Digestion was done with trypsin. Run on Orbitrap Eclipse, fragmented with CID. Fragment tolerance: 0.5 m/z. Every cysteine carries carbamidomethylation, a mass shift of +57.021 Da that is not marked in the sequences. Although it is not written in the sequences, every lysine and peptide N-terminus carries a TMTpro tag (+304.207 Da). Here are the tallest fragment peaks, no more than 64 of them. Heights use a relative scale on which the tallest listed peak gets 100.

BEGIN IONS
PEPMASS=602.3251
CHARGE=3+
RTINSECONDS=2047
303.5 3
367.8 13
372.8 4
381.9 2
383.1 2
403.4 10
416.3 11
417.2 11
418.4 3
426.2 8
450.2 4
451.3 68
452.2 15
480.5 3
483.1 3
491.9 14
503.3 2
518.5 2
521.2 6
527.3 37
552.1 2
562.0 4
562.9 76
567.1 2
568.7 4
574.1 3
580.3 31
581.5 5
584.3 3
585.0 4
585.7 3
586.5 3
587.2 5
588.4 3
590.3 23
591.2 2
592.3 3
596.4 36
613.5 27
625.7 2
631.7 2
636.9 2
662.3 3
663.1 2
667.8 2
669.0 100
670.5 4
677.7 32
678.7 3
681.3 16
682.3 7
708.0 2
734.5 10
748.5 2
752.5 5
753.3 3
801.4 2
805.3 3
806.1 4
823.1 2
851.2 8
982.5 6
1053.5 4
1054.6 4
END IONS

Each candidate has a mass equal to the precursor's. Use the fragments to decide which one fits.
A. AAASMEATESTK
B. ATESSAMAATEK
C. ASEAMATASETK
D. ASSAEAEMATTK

Choice B (ATESSAMAATEK). Matches among the b and y ions: 3 for A, 8 for B, 5 for C and 2 for D.

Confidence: 0.99
Fragment annotation: 669.0: b11-H2O²⁺; 562.9: b9²⁺; 451.3: y1; 527.3: b8²⁺; 596.4: parent-H2O³⁺; 677.7: b11²⁺; 580.3: y2; 613.5: b10²⁺; 681.3: y3; 452.2: y1 13C; 491.9: b7²⁺; 417.2: b6-H2O²⁺; 734.5: y4-H2O; 426.2: b6²⁺; 682.3: y3 13C; 982.5: b7; 1053.5: b8